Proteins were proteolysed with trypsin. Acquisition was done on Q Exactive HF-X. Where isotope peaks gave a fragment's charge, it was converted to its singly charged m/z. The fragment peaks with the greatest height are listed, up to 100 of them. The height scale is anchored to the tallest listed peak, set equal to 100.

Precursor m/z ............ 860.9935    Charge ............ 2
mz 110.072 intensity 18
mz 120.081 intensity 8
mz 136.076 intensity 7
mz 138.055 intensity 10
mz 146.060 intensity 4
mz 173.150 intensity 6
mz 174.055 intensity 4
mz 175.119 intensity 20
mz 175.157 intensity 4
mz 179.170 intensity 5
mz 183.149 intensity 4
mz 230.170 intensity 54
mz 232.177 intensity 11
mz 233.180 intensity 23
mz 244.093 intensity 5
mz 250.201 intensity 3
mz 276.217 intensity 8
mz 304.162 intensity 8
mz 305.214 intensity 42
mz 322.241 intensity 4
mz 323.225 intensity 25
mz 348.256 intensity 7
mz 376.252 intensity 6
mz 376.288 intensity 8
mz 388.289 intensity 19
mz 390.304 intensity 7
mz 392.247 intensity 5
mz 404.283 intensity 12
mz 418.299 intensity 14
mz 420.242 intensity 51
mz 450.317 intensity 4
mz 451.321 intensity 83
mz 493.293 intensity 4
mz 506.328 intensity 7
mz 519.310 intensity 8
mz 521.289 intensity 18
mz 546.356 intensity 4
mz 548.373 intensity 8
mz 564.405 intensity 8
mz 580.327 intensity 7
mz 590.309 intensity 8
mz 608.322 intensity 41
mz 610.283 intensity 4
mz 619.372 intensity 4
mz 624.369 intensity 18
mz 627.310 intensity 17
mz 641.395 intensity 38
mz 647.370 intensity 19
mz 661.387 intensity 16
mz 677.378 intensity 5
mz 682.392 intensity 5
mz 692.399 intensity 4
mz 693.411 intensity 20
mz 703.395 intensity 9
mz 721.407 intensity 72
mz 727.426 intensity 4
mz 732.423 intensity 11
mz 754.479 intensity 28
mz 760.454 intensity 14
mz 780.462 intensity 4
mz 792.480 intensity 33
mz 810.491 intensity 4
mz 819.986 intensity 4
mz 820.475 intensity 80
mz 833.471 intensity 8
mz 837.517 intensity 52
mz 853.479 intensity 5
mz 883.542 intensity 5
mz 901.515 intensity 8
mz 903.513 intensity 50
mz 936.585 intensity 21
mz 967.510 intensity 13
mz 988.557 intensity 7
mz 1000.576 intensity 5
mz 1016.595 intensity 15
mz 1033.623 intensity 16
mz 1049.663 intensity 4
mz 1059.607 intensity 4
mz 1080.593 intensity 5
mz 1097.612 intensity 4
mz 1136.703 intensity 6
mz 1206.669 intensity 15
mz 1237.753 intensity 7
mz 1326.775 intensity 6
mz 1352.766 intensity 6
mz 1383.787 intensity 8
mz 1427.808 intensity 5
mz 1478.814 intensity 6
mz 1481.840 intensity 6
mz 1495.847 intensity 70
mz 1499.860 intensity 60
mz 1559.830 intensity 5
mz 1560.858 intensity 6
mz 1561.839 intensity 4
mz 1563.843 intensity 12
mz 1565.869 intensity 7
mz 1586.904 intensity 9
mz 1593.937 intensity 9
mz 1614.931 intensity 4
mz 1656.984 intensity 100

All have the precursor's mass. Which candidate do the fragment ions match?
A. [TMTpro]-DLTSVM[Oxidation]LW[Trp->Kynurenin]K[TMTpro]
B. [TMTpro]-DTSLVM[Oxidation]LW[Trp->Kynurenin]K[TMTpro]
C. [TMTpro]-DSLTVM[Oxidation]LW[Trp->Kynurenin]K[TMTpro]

B, i.e. [TMTpro]-DTSLVM[Oxidation]LW[Trp->Kynurenin]K[TMTpro].

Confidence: fairly high, 90%
Ions assigned:
* 451.321 = y1
* 641.395 = y2
* 754.479 = y3
* 901.515 = y4
* 1000.576 = y5
* 420.242 = b1
* 521.289 = b2
* 608.322 = b3
* 721.407 = b4
* 820.475 = b5
* 967.510 = b6
* 1080.593 = b7
* 624.369 = y2-17
* 837.517 = y4-64
* 936.585 = y5-64
* 1049.663 = y6-64
* 1136.703 = y7-64
* 1237.753 = y8-64
* 590.309 = b3-18
* 703.395 = b4-18
* 903.513 = b6-64
* 1016.595 = b7-64
* 1206.669 = b8-64
* 392.247 = a1
* 493.293 = a2
* 580.327 = a3
* 693.411 = a4
* 792.480 = a5
* 305.214 = whole tag